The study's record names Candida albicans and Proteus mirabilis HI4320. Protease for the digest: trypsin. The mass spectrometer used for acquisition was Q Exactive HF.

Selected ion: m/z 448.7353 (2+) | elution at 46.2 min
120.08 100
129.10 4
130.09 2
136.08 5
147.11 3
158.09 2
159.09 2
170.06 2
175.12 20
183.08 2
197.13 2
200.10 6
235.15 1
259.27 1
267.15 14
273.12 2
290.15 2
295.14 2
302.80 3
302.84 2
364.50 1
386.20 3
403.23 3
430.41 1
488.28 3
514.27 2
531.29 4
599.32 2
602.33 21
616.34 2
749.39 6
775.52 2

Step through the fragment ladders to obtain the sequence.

Converting the precursor at m/z 448.7353 (2+) to neutral mass gives 895.456 Da.

y ladder, read from the C-terminal end, beginning with water plus a proton (19.018):
y1 175.12: +156.10 = R
y2 290.15: +115.03 = D
y3 403.23: +113.08 = L/I
y4 531.29: +128.06 = Q
y5 602.33: +71.04 = A
y6 749.39: +147.06 = F
Subtract the last y ion from the whole peptide (MH+): 147.07 = F

The sequence assigned to this spectrum is FFAQIDR, and its computed mass is 895.455 Da. Caveat: nothing in these steps tells L from I.

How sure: 0.99
Assigned peaks:
120.08 immonium F
602.33 y5
175.12 y1
267.15 a2
200.10 internal AQ
749.39 y6
531.29 y4
403.23 y3
386.20 y3-NH3
158.09 y1-NH3
273.12 y2-NH3
295.14 b2
290.15 y2
514.27 y4-NH3